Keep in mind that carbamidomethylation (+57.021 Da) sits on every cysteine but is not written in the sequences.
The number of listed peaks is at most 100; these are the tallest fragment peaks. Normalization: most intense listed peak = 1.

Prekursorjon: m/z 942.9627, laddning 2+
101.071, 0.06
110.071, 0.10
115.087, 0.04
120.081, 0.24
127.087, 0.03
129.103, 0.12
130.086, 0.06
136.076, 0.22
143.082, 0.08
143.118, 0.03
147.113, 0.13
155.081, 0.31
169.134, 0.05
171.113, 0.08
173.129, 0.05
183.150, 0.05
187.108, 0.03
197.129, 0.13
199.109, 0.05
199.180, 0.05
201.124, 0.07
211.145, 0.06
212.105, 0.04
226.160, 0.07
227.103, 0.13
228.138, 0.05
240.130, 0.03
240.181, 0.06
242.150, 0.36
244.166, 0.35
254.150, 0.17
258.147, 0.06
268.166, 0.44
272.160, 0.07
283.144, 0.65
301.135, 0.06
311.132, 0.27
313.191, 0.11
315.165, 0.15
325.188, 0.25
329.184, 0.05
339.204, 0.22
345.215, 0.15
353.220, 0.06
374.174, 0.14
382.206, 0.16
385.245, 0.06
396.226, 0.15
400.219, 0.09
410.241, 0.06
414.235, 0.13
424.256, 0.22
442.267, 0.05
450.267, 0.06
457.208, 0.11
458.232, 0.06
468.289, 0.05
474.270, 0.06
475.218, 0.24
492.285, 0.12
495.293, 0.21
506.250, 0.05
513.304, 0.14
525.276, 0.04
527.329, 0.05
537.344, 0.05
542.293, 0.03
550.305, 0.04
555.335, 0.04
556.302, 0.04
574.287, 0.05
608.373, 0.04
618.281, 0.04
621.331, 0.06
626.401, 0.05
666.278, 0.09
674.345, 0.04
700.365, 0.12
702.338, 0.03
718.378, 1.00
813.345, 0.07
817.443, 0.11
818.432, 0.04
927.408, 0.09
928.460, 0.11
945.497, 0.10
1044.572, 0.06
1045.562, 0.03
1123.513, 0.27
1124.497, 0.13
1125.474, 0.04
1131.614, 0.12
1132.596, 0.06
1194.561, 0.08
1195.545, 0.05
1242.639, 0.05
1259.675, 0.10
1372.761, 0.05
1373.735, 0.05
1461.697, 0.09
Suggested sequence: FYLPGLAPVNFCTEEK
Chance of being right: 0.80
Lower-ranked matches: none of these (0.20)
Neutral mass: 1883.911 Da
Peak annotations:
  120.081 F immonium
  129.103 y1-H2O
  130.086 y1-NH3
  136.076 Y immonium
  147.113 y1
  258.147 y2-H2O
  283.144 a2
  396.226 a3
  506.250 y4
  666.278 y5
  813.345 y6
  1123.513 y9
  1194.561 y10
  1461.697 y13

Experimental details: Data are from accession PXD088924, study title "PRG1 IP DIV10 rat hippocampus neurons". Organism(s): Rattus norvegicus. The sample: material: primary hippocampal neurons, immunoprecipitate; time: 10 days in vitro. The digestion used trypsin. The instrument was Q Exactive HF-X. Fragments with a clear isotope pattern were recalculated as singly charged ions.